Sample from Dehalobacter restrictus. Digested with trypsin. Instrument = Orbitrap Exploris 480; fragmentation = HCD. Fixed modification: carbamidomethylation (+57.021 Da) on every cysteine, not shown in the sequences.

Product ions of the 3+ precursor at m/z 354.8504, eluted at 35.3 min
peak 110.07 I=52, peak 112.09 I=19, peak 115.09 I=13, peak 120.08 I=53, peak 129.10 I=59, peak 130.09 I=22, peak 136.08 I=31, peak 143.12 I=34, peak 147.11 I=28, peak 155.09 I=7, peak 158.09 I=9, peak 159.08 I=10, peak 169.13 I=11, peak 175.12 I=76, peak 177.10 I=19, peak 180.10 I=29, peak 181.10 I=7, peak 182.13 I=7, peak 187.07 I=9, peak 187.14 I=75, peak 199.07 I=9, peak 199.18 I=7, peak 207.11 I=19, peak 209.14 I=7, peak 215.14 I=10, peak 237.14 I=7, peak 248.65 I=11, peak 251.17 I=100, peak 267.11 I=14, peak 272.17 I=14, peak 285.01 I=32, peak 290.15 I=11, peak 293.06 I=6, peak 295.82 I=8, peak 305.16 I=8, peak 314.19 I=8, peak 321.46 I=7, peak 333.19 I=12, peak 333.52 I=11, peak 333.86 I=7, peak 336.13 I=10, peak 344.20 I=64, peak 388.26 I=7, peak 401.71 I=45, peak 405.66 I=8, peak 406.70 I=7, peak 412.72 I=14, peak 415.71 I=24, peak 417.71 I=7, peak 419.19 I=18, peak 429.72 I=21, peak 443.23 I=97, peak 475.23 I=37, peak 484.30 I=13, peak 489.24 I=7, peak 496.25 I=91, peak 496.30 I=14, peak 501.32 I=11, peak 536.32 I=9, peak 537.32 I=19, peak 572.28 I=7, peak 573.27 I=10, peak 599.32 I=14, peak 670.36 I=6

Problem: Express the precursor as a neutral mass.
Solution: 1061.529 Da. Working: subtract the proton mass 1.00728 from the m/z, then multiply by 3.

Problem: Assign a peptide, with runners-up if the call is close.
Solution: IM[+15.9949]DADGIRR (firm)

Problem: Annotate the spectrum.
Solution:
- 112.09: imm R-NH3
- 158.09: y1-NH3
- 175.12: y1
- 251.17: y4++
- 314.19: y2-NH3
- 333.52: precursor-CH4SO+++
- 344.20: y6++
- 401.71: y7++
- 443.23: y8-CH4SO++
- 475.23: y8++
- 484.30: y4-NH3
- 501.32: y4
- 599.32: y5-NH3
- 670.36: y6-NH3

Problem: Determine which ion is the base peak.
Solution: The ion observed at m/z 251.17 is y4++. It represents the last 4 residues (GIRR), charge 2+.